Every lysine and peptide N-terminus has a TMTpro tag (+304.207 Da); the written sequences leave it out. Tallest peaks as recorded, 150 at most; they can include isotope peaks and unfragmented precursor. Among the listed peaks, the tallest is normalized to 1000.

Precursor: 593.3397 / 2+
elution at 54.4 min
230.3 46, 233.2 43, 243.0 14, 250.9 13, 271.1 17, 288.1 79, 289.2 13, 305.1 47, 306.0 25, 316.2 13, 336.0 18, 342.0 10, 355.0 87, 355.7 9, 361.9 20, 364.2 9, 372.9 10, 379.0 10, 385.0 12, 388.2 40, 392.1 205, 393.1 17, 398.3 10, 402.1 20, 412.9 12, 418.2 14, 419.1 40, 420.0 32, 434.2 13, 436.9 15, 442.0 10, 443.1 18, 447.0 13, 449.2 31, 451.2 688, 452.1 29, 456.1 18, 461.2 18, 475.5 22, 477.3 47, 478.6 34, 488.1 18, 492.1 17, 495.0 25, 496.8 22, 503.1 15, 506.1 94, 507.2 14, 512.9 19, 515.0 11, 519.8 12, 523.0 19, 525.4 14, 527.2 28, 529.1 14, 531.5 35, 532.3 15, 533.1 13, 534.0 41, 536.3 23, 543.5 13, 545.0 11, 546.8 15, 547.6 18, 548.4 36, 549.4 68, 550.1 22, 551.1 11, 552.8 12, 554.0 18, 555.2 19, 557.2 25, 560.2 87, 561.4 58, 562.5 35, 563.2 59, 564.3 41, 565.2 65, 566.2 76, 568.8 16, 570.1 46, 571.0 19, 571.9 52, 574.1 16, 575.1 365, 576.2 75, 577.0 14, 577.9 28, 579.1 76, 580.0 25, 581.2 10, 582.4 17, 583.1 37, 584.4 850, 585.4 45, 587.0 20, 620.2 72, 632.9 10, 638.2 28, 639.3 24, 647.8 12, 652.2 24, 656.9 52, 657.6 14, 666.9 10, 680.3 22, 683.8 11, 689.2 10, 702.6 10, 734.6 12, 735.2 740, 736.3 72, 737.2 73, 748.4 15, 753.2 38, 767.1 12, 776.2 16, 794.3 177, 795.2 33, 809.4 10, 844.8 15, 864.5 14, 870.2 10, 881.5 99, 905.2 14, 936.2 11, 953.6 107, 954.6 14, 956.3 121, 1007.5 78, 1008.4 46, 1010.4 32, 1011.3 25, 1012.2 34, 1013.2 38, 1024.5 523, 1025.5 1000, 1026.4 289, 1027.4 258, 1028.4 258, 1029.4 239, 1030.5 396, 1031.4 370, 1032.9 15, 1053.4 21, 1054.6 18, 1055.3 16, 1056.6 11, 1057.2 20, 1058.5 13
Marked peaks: 451.2 y1 +K, 566.2 y2 +D, 680.3 y4 +GG, 419.1 b2 +GG, 506.1 b3 +S, 563.2 b4 +G, 620.2 b5 +G, 735.2 b6 +D, 584.4 parent-H2O(2+), 452.1 y1 isotope, 507.2 b3 isotope, 736.3 b6 isotope
Interpretation: GGSGGDK [90%]
Calculated mass: 1184.6646 Da | Error: +0.2 ppm | Share of listed intensity explained: 27% | Cleavages seen: 5 of 6 | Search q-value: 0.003 | Species: Homo sapiens | Peptide ends: one end was not made by the enzyme

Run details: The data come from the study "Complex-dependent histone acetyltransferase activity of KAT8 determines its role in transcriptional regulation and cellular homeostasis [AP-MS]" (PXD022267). The biological source of the sample is Homo sapiens. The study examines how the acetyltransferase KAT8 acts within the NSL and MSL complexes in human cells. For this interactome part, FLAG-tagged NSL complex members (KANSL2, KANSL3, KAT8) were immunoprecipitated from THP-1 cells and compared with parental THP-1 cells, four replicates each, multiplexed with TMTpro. Conditions of this sample: strain: THP-1; material: cells, anti-FLAG immunoprecipitate; treatment: anti-FLAG pull-down; mixed bait: parental, FLAG-KANSL2, FLAG-KANSL3, FLAG-KAT8. The protease here was trypsin. The fragmentation method was CID, and the measurements were made on Orbitrap Fusion Lumos. Fragment masses are of low resolution, good to about 0.5 m/z.